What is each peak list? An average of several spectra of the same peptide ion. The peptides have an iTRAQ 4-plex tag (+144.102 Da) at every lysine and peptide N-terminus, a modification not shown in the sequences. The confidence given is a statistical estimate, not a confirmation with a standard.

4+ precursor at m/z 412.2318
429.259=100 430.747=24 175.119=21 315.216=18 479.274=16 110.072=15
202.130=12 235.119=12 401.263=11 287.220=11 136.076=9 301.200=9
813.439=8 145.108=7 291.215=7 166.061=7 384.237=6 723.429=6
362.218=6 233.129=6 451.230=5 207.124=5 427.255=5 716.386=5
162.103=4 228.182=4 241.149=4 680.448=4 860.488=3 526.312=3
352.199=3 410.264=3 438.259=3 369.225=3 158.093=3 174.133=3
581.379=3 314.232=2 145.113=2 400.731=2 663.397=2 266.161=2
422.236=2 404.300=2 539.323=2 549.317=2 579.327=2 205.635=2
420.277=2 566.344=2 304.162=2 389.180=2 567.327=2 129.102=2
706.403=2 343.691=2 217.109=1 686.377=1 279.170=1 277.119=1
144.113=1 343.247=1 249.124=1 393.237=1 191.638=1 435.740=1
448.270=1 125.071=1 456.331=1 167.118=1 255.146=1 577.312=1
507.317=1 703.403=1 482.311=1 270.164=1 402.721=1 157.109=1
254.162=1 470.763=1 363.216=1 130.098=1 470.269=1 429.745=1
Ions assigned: 175.12 -> y1 | 304.16 -> y2 | 451.23 -> y3 | 723.43 -> y4 | 362.22 -> y4^2+ | 860.49 -> y5 | 430.75 -> y5^2+ | 479.27 -> y6^2+ | 202.13 -> b1 | 315.22 -> b2 | 429.26 -> b3 | 526.31 -> b4 | 157.11 -> y1-H2O | 158.09 -> y1-NH3 | 706.40 -> y4-NH3 | 422.24 -> y5-NH3^2+ | 470.27 -> y6-H2O^2+ | 470.76 -> y6-NH3^2+ | 287.22 -> a2 | 401.26 -> a3 | 207.12 -> int PH-CO | 235.12 -> int PH | 249.12 -> int FE-CO | 277.12 -> int FE | 410.26 -> int HK | 420.28 -> int KF | 507.32 -> int PHK | 549.32 -> int KFE | 686.38 -> int HKFE | 110.07 -> imm(H) | 136.08 -> imm(Y) | 145.11 -> intact tag
Match: GINPYPHKFER
ID confidence: 0.99
Modifications: only the fixed ones
Monoisotopic mass: 1644.8980 Da
Intensity explained: 70%
Order taken from the database: none

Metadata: This one is from Plasmodium falciparum. The fragmentation method was HCD.